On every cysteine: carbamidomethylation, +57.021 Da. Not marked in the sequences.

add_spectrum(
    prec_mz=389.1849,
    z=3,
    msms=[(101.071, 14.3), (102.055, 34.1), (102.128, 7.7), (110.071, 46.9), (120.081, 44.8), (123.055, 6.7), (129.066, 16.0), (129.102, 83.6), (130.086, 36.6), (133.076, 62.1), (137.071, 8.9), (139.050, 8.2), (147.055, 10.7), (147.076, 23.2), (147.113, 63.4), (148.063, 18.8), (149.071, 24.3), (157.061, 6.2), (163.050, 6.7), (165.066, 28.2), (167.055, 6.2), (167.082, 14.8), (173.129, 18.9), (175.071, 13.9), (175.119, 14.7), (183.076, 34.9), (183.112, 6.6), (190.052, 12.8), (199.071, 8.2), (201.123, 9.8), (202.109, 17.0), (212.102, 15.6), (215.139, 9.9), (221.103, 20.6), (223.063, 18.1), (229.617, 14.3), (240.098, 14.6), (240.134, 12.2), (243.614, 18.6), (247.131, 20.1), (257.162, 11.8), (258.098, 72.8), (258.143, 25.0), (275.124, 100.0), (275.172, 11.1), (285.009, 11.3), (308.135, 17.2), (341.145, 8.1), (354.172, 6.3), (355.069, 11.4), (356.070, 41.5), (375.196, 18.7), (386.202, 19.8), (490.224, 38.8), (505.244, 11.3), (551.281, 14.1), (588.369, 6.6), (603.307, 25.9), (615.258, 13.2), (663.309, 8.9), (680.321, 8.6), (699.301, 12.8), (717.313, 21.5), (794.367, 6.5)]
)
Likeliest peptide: HHPNEFEQK - 99%
Precursor mass error: +1.4 ppm
Source protein: NADH dehydrogenase [ubiquinone] 1 subunit C2 (ndufc2, Q5BJK4)
Neutral mass: 1164.533 Da
Order taken from the database: F6-E7
Peak assignments:
- imm. Q, 101.071
- imm. E, 102.055
- imm. H, 110.071
- imm. F, 120.081
- y1-H2O, 129.102
- y1-NH3, 130.086
- y1, 147.113
- b4^2, 243.614
- a2, 247.131
- y2-H2O, 257.162
- y2-NH3, 258.143
- b2, 275.124
- y2, 275.172
- b5^2, 308.135
- internal-PNE, 341.145
- y3-H2O, 386.202
- y4, 551.281
- b5, 615.258
- y5, 680.321
- y6, 794.367

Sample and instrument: Taxonomy: Danio rerio. Proteolysis: trypsin. The instrument used was Q Exactive. Multiply charged fragments may be listed at their singly charged m/z, since the data were charge-deconvoluted.